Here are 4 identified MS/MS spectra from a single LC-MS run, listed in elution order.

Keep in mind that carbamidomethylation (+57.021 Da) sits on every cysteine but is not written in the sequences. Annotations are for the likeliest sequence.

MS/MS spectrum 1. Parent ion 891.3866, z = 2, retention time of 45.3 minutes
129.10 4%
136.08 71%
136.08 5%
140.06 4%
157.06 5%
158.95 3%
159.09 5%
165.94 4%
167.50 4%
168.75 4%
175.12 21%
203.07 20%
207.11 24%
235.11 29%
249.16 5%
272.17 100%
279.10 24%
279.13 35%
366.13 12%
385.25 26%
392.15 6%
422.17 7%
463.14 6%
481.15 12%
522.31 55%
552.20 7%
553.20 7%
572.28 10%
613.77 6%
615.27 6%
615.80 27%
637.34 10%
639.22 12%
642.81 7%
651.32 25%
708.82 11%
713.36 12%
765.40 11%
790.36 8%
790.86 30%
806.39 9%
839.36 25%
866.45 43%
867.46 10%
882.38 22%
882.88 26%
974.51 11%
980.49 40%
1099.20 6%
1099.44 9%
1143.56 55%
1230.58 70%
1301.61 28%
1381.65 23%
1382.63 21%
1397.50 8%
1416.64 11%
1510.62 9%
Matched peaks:
ion	m/z
Y immonium	136.08
y1	175.12
b2	203.07
y2	272.17
int(DY)	279.10
b3	366.13
y3	385.25
b4-H2O	463.14
b4	481.15
y4	522.31
b5	552.20
y9++	572.28
y10++	615.80
y5	637.34
b6	639.22
y11-NH3++	642.81
y11++	651.32
y12++	708.82
y6	765.40
y13++	790.36
y14-NH3++	839.36
y7	866.45
parent-H2O++	882.38
parent-NH3++	882.88
y8	980.49
y9	1143.56
y10	1230.58
y11	1301.61
b12	1397.50
y12	1416.64
b13	1510.62
Proposed sequence: SDYDASYNTQDHLPR
Certainty: near certain
Chemical formula: C75H108N22O29
Protein: Dynamin-like GTPase OPA1, mitochondrial (OPA1, O60313)
Location: 276-290
Species: Homo sapiens
Observed mass: 1780.759 Da

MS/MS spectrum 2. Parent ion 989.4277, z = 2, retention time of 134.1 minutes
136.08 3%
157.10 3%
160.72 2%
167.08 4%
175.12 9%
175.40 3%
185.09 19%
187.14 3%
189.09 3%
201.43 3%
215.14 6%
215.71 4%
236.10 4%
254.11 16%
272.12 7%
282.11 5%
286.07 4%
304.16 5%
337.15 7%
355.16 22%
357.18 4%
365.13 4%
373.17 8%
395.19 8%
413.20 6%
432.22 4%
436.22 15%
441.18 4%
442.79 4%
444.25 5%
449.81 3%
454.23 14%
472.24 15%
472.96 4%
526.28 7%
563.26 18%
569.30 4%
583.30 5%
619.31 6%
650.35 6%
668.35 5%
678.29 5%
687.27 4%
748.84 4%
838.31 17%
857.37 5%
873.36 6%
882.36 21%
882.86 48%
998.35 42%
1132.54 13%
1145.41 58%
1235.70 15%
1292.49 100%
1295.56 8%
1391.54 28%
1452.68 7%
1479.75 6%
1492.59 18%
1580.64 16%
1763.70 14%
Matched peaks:
ion	m/z
int(PS-CO)	157.10
int(PS-H2O)	167.08
y1	175.12
int(PS)	185.09
a2	187.14
b2	215.14
int(PSS-H2O)	254.11
int(PSS)	272.12
y2	304.16
int(TPSS)	373.17
y3	432.22
int(PSSTV)	472.24
y4	563.26
b6-H2O	569.30
int(PSSTVF)	619.31
b7-H2O	668.35
y5	678.29
y10-H2O++	687.27
y6	838.31
y14-H2O++	873.36
y14++	882.36
y7	998.35
y8	1145.41
y9	1292.49
y10	1391.54
y11	1492.59
y14	1763.70
Proposed sequence: LTPSSTVFFCCDMQER
Certainty: near certain
Chemical formula: C83H128N22O28S3
Protein: Isochorismatase domain-containing protein 1 (ISOC1, Q96CN7)
Location: 110-125
Species: Homo sapiens
Observed mass: 1976.841 Da

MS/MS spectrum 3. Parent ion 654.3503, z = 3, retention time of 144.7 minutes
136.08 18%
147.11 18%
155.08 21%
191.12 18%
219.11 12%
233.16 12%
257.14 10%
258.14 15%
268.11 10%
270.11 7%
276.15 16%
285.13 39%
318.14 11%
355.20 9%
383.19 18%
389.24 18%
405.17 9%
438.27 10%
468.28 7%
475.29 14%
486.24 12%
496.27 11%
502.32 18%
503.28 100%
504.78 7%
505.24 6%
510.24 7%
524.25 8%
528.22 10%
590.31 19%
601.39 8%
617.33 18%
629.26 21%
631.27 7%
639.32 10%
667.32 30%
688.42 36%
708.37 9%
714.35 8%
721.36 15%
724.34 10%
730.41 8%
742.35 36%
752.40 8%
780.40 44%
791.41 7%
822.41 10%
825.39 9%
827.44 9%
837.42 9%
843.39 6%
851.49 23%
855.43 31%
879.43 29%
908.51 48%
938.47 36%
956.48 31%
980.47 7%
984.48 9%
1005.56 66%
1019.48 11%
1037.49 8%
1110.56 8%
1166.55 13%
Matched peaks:
ion	m/z
Y immonium	136.08
y1	147.11
int(PG)	155.08
a2	191.12
b2	219.11
y2-H2O	258.14
y2	276.15
int(PGY)	318.14
y3	389.24
int(PGYS)	405.17
y4	502.32
y9++	503.28
b5	528.22
y5	601.39
int(PGYSVI)	617.33
b6	629.26
y6	688.42
a7	714.35
b14-H2O++	721.36
b7-H2O	724.34
b7	742.35
a8	827.44
b8-H2O	837.42
y7	851.49
b8	855.43
y8	908.51
b9-H2O	938.47
b9	956.48
y9	1005.56
b11	1110.56
Proposed sequence: FAGDHTLLTPGYSVIIEK
Certainty: near certain
Chemical formula: C91H141N21O27
Protein: Lysine-specific histone demethylase 2 (KDM1B, Q8NB78)
Location: 568-585
Species: Homo sapiens
Observed mass: 1960.029 Da
Apparently also in the isolation window: FHPDGLIFGTGTMDSQIK (3+, m/z 655.32): b2 285.13, y4 475.29, y5 590.31, b6 667.32, b7 780.40, y8 879.43, y9 980.47, y10 1037.49

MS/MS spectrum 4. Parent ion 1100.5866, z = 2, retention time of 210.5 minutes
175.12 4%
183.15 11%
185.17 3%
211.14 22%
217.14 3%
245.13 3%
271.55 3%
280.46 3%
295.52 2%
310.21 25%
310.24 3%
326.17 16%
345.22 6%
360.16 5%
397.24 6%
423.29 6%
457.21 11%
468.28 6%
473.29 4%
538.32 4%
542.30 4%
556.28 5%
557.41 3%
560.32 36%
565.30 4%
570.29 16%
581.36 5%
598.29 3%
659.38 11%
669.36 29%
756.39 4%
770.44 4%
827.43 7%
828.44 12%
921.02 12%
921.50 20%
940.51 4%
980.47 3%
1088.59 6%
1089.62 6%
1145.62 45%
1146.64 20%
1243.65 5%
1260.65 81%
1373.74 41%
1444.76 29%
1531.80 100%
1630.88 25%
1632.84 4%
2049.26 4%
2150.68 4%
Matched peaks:
ion	m/z
y1	175.12
int(PL-CO)	183.15
int(PL)	211.14
a2	217.14
b2	245.13
int(PLV)	310.21
int(DPL)	326.17
y3	345.22
b3	360.16
int(PLVS)	397.24
b4	457.21
int(PLVSA)	468.28
y4	473.29
y5-H2O	542.30
y5	560.32
b5	570.29
int(PLVSAL)	581.36
y6	659.38
b6	669.36
b7	756.39
b8	827.43
y18++	921.02
b9	940.51
y10	1088.59
y11	1145.62
y12-NH3	1243.65
y12	1260.65
y13	1373.74
y14	1444.76
y15	1531.80
y16	1630.88
Proposed sequence: LMDPLVSALN[+0.9840]GSQTLVSQGLR
Certainty: near certain
Chemical formula: C94H162N26O32S
Protein: Transformation/transcription domain-associated protein (TRRAP, Q9Y4A5)
Location: 827-847
Species: Homo sapiens
Observed mass: 2199.159 Da

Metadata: The sample comes from Homo sapiens. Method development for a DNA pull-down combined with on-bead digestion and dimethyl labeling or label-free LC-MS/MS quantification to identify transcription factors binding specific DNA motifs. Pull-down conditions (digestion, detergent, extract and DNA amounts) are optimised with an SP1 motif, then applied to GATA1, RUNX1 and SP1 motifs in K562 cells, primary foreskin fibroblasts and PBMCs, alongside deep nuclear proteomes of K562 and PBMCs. Sample details: strain: K562; treatment: none (nuclear proteome); extract: nuclear extract, FASP digest; method: label-free, SAX fractionation; fraction: SAX pH 6. MS2 fragmentation method: HCD.